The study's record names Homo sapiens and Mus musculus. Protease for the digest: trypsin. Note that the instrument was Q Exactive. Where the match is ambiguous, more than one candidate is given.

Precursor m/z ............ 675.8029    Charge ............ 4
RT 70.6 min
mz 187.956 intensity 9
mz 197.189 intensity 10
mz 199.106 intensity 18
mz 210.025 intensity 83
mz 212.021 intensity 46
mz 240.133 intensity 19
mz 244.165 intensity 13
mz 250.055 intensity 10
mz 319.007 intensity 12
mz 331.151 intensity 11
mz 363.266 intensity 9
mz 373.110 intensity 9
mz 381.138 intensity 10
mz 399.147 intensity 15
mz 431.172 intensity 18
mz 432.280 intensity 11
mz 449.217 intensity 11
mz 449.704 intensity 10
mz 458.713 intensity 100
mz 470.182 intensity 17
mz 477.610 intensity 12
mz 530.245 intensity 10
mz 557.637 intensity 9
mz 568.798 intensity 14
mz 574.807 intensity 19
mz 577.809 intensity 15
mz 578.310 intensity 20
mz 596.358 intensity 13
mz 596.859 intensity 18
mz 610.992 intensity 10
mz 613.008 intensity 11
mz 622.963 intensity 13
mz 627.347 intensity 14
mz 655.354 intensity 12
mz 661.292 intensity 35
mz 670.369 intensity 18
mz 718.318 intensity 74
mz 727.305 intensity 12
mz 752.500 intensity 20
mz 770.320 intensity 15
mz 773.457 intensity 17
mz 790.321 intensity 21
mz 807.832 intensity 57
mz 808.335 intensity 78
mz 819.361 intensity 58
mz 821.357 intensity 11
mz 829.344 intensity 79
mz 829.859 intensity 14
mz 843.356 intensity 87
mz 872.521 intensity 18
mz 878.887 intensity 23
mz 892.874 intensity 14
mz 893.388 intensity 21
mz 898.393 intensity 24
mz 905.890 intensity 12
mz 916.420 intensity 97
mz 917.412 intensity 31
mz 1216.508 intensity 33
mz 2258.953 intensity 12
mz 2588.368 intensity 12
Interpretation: SSEKNEDFAAHPGEDAVPTGPDCQAK
Probability correct: 90%
Modified residues: none | Molecular formula: C112H170N32O44S | Precursor error: +2.1 ppm | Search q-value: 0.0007 | Taxon: Homo sapiens | Neutral mass: 2699.182 Da | Order not shown by the fragments: S1-D7, F8-H11, P12-D15, P21-D22, C23-K26
Fragment ions: 458.713 -> y9 2+ | 916.420 -> y9 | 843.356 -> b16 2+ | 808.335 -> b15 2+ isotope | 718.318 -> y7 | 819.361 -> y8 | 807.832 -> b15 2+ | 661.292 -> y6 | 1216.508 -> b11 | 898.393 -> y9-H2O | 790.321 -> b7 | 199.106 -> int. PT | 399.147 -> int. PGED | 892.874 -> b17 2+ | 449.217 -> y4 | 331.151 -> y6 2+ | 449.704 -> y9-H2O 2+